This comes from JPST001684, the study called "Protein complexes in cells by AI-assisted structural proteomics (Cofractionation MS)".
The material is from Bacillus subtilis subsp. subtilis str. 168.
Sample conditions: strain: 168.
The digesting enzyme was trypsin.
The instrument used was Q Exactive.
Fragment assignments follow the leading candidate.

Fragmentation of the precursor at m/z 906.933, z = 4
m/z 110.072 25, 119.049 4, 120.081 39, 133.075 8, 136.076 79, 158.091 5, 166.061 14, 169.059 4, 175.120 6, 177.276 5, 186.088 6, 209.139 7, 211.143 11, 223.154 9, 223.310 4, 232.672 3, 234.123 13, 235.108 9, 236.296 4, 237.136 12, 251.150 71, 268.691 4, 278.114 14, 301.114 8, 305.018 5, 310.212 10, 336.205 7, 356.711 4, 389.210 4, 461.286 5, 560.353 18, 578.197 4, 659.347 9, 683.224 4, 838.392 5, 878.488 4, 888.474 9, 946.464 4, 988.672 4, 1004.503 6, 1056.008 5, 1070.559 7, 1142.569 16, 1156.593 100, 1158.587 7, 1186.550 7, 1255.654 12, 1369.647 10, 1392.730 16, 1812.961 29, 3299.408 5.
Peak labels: 1156.593 y11, 136.076 Imm-Y, 251.150 b2, 120.081 Imm-F, 110.072 Imm-H, 560.353 b5, 1392.730 y13, 278.114 YN internal, 1255.654 y12, 237.136 VH internal, 211.143 PL internal, 310.212 PLV internal, 1369.647 b12, 223.154 a2, 235.108 AY internal, 888.474 b8-H2O, 659.347 y6, 301.114 NAD internal, 209.139 VH-CO internal, 336.205 VHV internal, 186.088 NA internal, 175.120 y1, 461.286 b4, 158.091 y1-NH3, 946.464 y9, 389.210 y3
Peptide call: LHPLVC[+71.0371]TAYNADFDGDQMAVHVPLSAEAQAE[+14.0157]AR
Reliability: 40%